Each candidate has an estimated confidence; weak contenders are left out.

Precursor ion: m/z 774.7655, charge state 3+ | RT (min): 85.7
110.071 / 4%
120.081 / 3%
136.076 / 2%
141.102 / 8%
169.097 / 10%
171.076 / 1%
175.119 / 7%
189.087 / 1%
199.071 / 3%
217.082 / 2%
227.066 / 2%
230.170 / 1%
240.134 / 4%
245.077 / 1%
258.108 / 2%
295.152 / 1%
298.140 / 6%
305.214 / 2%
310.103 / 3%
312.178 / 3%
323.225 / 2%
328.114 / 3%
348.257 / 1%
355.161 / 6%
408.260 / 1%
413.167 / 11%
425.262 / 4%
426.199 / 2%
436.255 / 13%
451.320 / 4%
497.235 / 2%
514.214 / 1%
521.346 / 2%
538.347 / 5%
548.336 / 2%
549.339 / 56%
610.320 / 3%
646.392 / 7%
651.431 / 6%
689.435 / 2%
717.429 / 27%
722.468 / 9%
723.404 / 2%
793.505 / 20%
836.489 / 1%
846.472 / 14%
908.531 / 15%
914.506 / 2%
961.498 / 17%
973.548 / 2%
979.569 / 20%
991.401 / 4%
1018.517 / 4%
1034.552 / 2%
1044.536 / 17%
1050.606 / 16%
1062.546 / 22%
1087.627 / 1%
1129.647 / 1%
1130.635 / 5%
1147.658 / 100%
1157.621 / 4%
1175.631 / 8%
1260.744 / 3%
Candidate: (+304.21)-MLPAEDTLPAADAALILHR, 99%
Mods: a TMTpro tag on the N-terminus
Formula: C97[13C]7H173N25[15N]2O30S
Calculated mass: 2321.2738 Da
Bonds covered: 18 of 18
Species: Rattus norvegicus
Precursor neutral mass: 2321.275 Da
Ion assignments: 110.071 [H immonium], 141.102 [internal PA-CO], 169.097 [internal PA], 175.119 [y1], 189.087 [internal DT-CO], 199.071 [internal DT-H2O], 217.082 [internal DT], 227.066 [internal ED-H2O], 240.134 [internal PAA], 245.077 [internal ED], 258.108 [internal AAD], 295.152 [y2-NH3], 298.140 [internal PAE], 305.214 [intact tag], 312.178 [y2], 355.161 [internal PAAD], 408.260 [a1], 413.167 [internal PAED], 425.262 [y3], 426.199 [internal PAADA], 436.255 [b1], 497.235 [internal PAADAA], 514.214 [internal PAEDT], 521.346 [a2], 538.347 [y4], 549.339 [b2], 646.392 [b3], 651.431 [y5], 689.435 [a4], 717.429 [b4], 722.468 [y6], 793.505 [y7], 846.472 [b5], 908.531 [y8], 961.498 [b6], 979.569 [y9], 1034.552 [a7], 1044.536 [b7-H2O], 1050.606 [y10], 1062.546 [b7], 1129.647 [y11-H2O], 1130.635 [y11-NH3], 1147.658 [y11], 1157.621 [b8-H2O], 1175.631 [b8], 1260.744 [y12]

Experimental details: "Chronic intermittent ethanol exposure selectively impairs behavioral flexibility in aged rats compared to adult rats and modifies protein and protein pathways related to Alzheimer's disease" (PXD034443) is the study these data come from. Sample species: Rattus norvegicus. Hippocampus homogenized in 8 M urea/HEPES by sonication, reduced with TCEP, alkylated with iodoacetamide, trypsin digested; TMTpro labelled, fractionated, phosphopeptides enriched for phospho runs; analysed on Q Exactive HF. Conditions of this sample: material: hippocampus; time: aged (70 weeks old at start); tmt mix: ethanol gavage and water gavage rats; fraction: 1. Proteolytic enzyme: trypsin. Tandem mass spectra were obtained on Q Exactive HF.